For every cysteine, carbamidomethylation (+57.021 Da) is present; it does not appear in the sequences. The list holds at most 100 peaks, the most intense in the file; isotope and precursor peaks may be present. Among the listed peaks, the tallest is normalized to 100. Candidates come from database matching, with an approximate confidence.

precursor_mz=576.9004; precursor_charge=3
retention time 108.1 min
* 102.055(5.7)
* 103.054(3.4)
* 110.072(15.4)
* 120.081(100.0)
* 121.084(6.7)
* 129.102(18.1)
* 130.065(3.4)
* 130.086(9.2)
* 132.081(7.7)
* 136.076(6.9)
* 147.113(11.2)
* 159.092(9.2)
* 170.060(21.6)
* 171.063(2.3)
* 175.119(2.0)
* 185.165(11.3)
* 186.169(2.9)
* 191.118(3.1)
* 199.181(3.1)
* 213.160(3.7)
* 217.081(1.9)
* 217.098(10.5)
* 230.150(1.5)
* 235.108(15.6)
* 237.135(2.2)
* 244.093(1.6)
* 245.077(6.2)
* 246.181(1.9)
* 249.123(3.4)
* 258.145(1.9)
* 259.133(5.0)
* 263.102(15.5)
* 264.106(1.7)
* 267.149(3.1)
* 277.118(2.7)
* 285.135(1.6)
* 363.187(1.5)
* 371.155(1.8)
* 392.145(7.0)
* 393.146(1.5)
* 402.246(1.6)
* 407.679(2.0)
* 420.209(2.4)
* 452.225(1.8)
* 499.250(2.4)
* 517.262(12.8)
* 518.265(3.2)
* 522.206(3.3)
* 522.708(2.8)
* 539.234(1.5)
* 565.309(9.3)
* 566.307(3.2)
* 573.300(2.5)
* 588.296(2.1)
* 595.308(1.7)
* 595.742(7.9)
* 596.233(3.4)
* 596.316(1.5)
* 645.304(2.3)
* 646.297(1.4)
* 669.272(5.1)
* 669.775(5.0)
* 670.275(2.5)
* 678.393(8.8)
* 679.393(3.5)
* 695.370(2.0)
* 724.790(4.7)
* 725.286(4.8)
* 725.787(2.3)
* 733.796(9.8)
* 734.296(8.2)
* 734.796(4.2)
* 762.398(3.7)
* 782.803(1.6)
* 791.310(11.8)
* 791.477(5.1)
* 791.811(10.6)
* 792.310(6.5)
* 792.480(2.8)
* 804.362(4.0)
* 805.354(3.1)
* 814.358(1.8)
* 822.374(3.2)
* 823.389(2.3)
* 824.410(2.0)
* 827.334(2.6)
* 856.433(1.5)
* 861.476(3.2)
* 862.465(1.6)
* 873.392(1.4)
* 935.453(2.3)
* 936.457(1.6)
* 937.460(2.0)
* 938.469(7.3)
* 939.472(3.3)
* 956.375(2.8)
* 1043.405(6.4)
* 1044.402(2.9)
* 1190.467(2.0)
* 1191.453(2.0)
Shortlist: {"FDEFFSEGCAPGSEK plus a sodium ion in place of a proton (+21.982 Da), site not determined": "high, 90%"}
Neutral mass: 1727.679 Da
Ions assigned: [(102.055, "imm. E"), (120.081, "imm. F"), (121.084, "imm. F isotope"), (129.102, "y1-18"), (130.086, "y1-17"), (147.113, "y1"), (217.081, "int SE"), (235.108, "a2"), (245.077, "int DE"), (249.123, "int EF-28"), (258.145, "y2-18"), (259.133, "y5^2"), (263.102, "b2"), (264.106, "b2 isotope"), (277.118, "int EF"), (363.187, "y3"), (371.155, "int PGSE"), (392.145, "b3"), (393.146, "b3 isotope"), (420.209, "y4"), (499.250, "y5-18"), (517.262, "y5"), (518.265, "y5 isotope"), (522.206, "y10^2"), (522.708, "y10^2 isotope"), (588.296, "y6"), (595.742, "y11^2"), (669.272, "y12^2"), (669.775, "y12^2 isotope"), (670.275, "y12^2 2nd isotope"), (724.790, "y13-18^2"), (725.286, "y13-17^2"), (725.787, "y13-17^2 isotope"), (733.796, "y13^2"), (734.296, "y13^2 isotope"), (734.796, "y13^2 2nd isotope"), (782.803, "y14-17^2"), (791.310, "y14^2"), (791.811, "y14^2 isotope"), (792.310, "y14^2 2nd isotope"), (805.354, "y8"), (956.375, "y9"), (1043.405, "y10"), (1044.402, "y10 isotope"), (1190.467, "y11")]

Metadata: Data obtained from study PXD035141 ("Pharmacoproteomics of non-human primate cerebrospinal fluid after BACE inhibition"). Material from Macaca mulatta was analysed. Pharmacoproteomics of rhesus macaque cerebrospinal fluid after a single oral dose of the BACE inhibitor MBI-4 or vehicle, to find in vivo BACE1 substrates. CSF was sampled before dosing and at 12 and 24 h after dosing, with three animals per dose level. Recorded for this sample: material: cerebrospinal fluid. The proteins underwent trypsin digestion. The fragmentation method was HCD, and the measurements were made on Q Exactive.